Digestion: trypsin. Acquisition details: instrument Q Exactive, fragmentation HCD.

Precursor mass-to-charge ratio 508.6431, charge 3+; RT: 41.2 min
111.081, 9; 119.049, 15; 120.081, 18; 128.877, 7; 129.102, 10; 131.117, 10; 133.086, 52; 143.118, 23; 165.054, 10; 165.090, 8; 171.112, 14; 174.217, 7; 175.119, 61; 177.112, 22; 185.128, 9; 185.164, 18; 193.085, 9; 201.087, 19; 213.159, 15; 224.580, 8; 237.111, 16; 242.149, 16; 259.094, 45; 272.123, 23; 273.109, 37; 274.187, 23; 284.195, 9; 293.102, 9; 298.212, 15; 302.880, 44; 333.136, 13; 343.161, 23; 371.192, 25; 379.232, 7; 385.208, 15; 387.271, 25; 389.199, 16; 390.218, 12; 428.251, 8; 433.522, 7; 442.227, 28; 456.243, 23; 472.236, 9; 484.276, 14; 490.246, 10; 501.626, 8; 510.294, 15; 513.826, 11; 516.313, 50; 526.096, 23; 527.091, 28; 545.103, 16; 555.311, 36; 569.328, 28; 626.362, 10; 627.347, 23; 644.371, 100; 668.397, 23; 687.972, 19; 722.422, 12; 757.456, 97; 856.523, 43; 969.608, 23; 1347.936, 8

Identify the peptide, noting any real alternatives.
{"VAAEALLVLQELVR": "99%"}

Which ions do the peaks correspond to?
{"143.118": "a2", "171.112": "b2", "175.119": "y1", "185.128": "AL internal", "185.164": "LV-CO internal", "201.087": "AE internal", "213.159": "LV internal", "242.149": "b3", "272.123": "AAE internal", "274.187": "y2", "298.212": "ALL internal", "343.161": "AAEA internal", "371.192": "b4", "379.232": "y6²⁺", "385.208": "AEAL internal", "387.271": "y3", "442.227": "b5", "484.276": "LQEL internal", "516.313": "y4", "555.311": "b6", "626.362": "y5-H2O", "627.347": "y5-NH3", "644.371": "y5", "668.397": "b7", "757.456": "y6", "856.523": "y7", "969.608": "y8"}

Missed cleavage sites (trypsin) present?
Count: 0.